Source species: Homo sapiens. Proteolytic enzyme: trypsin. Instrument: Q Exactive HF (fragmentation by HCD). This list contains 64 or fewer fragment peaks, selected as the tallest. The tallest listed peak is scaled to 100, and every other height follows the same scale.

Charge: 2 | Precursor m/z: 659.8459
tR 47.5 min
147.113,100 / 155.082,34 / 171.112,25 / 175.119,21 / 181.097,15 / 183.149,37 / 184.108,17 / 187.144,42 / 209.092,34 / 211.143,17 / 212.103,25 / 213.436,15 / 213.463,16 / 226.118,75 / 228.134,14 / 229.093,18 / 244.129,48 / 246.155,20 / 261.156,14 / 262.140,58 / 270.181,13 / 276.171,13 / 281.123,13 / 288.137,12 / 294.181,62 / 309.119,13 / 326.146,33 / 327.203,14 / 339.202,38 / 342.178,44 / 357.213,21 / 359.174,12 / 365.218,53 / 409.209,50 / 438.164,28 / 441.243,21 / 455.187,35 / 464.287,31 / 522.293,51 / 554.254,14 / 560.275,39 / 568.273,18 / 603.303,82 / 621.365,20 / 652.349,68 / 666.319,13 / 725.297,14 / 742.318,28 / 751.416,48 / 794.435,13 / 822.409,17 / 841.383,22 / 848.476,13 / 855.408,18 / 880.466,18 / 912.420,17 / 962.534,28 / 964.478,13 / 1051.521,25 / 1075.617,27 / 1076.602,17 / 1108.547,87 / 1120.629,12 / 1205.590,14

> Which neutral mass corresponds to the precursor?
1317.677 Da [(m/z − 1.00728) × 2].

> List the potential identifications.
LPGGNEVGMVAFK - confident, 99%

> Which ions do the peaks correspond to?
[(147.11, "y1"), (183.15, "a2"), (211.14, "b2"), (212.10, "int. PGG"), (229.09, "int. GGN"), (276.17, "y2-H2O"), (288.14, "int. VGM"), (294.18, "y2"), (326.15, "int. PGGN"), (359.17, "int. GMVA"), (365.22, "y3"), (455.19, "int. PGGNE"), (464.29, "y4"), (554.25, "int. PGGNEV"), (568.27, "b6"), (603.30, "y12++"), (652.35, "y6"), (751.42, "y7"), (855.41, "b9"), (880.47, "y8"), (1051.52, "y10"), (1108.55, "y11"), (1205.59, "y12")]